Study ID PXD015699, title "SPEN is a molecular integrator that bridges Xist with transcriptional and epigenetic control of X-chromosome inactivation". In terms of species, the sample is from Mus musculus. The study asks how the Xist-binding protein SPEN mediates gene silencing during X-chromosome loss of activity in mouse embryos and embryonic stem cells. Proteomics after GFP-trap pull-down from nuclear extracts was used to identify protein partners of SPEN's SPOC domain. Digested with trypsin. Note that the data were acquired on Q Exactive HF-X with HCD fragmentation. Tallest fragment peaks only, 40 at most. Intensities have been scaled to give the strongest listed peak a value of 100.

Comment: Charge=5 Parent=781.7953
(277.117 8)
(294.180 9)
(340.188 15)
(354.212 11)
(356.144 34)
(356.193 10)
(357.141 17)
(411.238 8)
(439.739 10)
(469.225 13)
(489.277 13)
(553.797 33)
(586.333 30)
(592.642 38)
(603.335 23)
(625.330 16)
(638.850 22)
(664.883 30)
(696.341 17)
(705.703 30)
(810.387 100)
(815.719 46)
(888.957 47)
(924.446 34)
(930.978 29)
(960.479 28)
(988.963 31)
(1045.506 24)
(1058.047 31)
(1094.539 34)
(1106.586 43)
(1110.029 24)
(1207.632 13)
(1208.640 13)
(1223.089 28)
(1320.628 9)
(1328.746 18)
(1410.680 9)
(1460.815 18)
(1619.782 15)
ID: KGPAPELQGVEVALAPEELELDPMAMTQKYEEHVR (prob. 0.90)
Error: +0.4 ppm | Share of listed intensity explained: 59% | Protein: Splicing factor 3B subunit 2 (Sf3b2, Q3UJB0) | Organism: Mus musculus | Neutral mass: 3903.940 Da
Ion assignments:
(277.117 8) [unassigned]
(294.180 9) [unassigned]
(340.188 15) [int. PEL]
(354.212 11) [b4]
(356.144 34) [int. PEE]
(356.193 10) [unassigned]
(357.141 17) [unassigned]
(411.238 8) [unassigned]
(439.739 10) [b9²⁺]
(469.225 13) [unassigned]
(489.277 13) [b10²⁺]
(553.797 33) [b11²⁺]
(586.333 30) [unassigned]
(592.642 38) [unassigned]
(603.335 23) [b12²⁺]
(625.330 16) [unassigned]
(638.850 22) [b13²⁺]
(664.883 30) [unassigned]
(696.341 17) [y11²⁺]
(705.703 30) [unassigned]
(810.387 100) [y13²⁺]
(815.719 46) [y20³⁺]
(888.957 47) [unassigned]
(924.446 34) [y15²⁺]
(930.978 29) [unassigned]
(960.479 28) [y7]
(988.963 31) [y16²⁺]
(1045.506 24) [y17²⁺]
(1058.047 31) [unassigned]
(1094.539 34) [unassigned]
(1106.586 43) [b11]
(1110.029 24) [y18²⁺]
(1207.632 13) [unassigned]
(1208.640 13) [unassigned]
(1223.089 28) [y20²⁺]
(1320.628 9) [y10]
(1328.746 18) [unassigned]
(1410.680 9) [unassigned]
(1460.815 18) [b15]
(1619.782 15) [y13]